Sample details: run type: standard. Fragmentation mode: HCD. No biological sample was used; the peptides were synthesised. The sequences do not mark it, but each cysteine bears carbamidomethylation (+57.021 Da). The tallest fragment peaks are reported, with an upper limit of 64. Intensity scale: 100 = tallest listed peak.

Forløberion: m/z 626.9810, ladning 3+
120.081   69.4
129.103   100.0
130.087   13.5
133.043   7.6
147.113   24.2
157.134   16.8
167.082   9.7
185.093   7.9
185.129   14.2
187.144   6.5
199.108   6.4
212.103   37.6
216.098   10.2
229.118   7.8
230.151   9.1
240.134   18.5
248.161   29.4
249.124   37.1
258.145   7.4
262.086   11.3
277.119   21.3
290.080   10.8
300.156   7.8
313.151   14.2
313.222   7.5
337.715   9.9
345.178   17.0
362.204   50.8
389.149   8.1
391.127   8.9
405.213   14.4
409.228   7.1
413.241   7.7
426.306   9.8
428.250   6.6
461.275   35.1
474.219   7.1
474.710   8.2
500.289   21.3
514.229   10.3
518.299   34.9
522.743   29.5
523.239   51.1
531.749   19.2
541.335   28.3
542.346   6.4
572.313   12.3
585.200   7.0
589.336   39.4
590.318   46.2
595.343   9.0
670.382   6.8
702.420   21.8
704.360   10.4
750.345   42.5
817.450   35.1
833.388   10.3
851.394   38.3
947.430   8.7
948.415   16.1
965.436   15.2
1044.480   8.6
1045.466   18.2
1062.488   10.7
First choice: FEKLAIDPNTCEVNTK - secure
Molecular formula: C81H131N21O28S
Precursor mass error: +1.0 ppm
Bonds covered: 14 of 15
Order not shown by the fragments: F1-E2
Labelled peaks: 147.113 = y1, 248.161 = y2, 362.204 = y3, 461.275 = y4, 590.318 = y5, 750.345 = y6, 851.394 = y7, 965.436 = y8, 1062.488 = y9, 531.749 = y9^2, 277.119 = b2, 405.213 = b3, 518.299 = b4, 589.336 = b5, 702.420 = b6, 817.450 = b7, 409.228 = b7^2, 129.103 = y1-H2O, 130.087 = y1-NH3, 230.151 = y2-H2O, 345.178 = y3-NH3, 833.388 = y7-H2O, 947.430 = y8-H2O, 948.415 = y8-NH3, 474.219 = y8-H2O^2, 474.710 = y8-NH3^2, 1044.480 = y9-H2O, 1045.466 = y9-NH3, 522.743 = y9-H2O^2, 523.239 = y9-NH3^2, 500.289 = b4-H2O, 572.313 = b5-NH3, 249.124 = a2, 157.134 = int LA-CO, 185.129 = int LA, 212.103 = int PN, 216.098 = int NT, 229.118 = int ID, 240.134 = int EK-H2O, 258.145 = int EK, 262.086 = int TC, 290.080 = int CE, 300.156 = int AID, 313.151 = int PNT, 313.222 = int KLA, 389.149 = int CEV, 391.127 = int TCE, 413.241 = int LAID, 426.306 = int KLAI, 120.081 = immonium F, 133.043 = immonium C(cam)